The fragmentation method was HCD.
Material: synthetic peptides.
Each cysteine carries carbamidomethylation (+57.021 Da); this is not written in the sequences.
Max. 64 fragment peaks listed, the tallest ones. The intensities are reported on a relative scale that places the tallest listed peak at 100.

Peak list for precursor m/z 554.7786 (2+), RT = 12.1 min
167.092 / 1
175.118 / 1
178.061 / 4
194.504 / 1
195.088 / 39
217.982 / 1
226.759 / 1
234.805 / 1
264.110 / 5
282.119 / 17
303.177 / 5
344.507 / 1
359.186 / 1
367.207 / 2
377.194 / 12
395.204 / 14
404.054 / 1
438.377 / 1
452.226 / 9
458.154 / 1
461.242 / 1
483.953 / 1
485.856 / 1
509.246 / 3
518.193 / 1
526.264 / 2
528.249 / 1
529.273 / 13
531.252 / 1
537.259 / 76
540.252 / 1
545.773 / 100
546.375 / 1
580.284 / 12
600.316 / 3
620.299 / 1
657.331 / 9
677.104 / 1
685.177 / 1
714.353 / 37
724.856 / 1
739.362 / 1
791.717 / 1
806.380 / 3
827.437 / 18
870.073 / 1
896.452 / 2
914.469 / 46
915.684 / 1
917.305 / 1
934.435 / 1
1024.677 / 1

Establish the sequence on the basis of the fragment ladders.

The precursor ion (m/z 554.7786, charge 2+) has a neutral mass of 1107.543 Da.

The y ladder begins at 19.018 (water plus a proton) and is read from the C-terminus:
y1 175.118: +156.100 = R
y2 303.177: +128.059 = Q
y4 529.273: +226.096 = a gap that fits E + P (order open)
y? 657.331: +128.058 = a gap that fits Q, or A + G (order open)
y? 714.353: +57.022 = G
y? 827.437: +113.084 = L/I
y? 914.469: +87.032 = S
Beyond the last y ion, up to the whole peptide (MH+): 194.08 = a gap that fits G + H (order open)

b series, read from the N-terminus, beginning at a proton (1.007):
b2 195.088: +194.081 = a gap that fits G + H (order open)
b3 282.119: +87.031 = S
b4 395.204: +113.085 = L/I
b5 452.226: +57.022 = G
b6 509.246: +57.020 = G
b7 580.284: +71.038 = A
b9 806.380: +226.096 = a gap that fits E + P (order open)
b10 934.435: +128.055 = Q
Beyond the last b ion, up to the whole peptide (MH+, less water): 156.10 = R

That gives [194.081 Da]SLGGA[226.096 Da]QR; these steps do not settle the rest. Read L as L or I.

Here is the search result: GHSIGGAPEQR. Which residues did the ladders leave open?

- GH: calculated 194.080, observed 194.081
- PE: calculated 226.095, observed 226.096
Calculated mass 1107.542 Da; observed 1107.543 Da.

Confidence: 99%
Fragment matches:
167.092: a2
175.118: y1
195.088: b2
264.110: b3-H2O
282.119: b3
303.177: y2
367.207: a4
377.194: b4-H2O
395.204: b4
452.226: b5
509.246: b6
526.264: y10^2
529.273: y4
545.773: parent-H2O^2
580.284: b7
657.331: y6
714.353: y7
806.380: b9
827.437: y8
896.452: y9-H2O
914.469: y9
934.435: b10